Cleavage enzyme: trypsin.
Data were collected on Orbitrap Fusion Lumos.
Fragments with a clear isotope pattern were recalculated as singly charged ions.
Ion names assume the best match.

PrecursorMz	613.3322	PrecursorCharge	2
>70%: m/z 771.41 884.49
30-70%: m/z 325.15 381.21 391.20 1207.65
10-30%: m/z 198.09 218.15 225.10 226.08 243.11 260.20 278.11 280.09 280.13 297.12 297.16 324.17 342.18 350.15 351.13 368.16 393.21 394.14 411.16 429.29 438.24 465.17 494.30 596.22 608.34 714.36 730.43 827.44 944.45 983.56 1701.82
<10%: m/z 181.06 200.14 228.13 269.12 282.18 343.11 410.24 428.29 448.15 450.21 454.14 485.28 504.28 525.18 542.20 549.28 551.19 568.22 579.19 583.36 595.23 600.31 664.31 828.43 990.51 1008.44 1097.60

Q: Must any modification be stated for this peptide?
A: Modifications to report: none.

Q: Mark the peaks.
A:
- y2 +AK, 218.15
- y3 +Y, 381.21
- y4 +I, 494.30
- y5 +N, 608.34
- y6 +Y, 771.41
- y7 +I, 884.49
- y8 +V, 983.56
- y9 +N, 1097.60
- b2 +QN, 243.11
- b3 +V, 342.18
- y2-H2O, 200.14
- b2-H2O, 225.10
- b2-NH3, 226.08
- b3-H2O, 324.17
- b3-NH3, 325.15
- b4-NH3, 438.24
- b5-H2O, 600.31
- b6-H2O, 714.36
- b7-H2O, 827.44
- b7-NH3, 828.43
- b8-H2O, 990.51
- internal NI, 228.13
- internal IYN, 391.20
- internal IYNI, 504.28

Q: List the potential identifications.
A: QNVIYNIYAK - 99%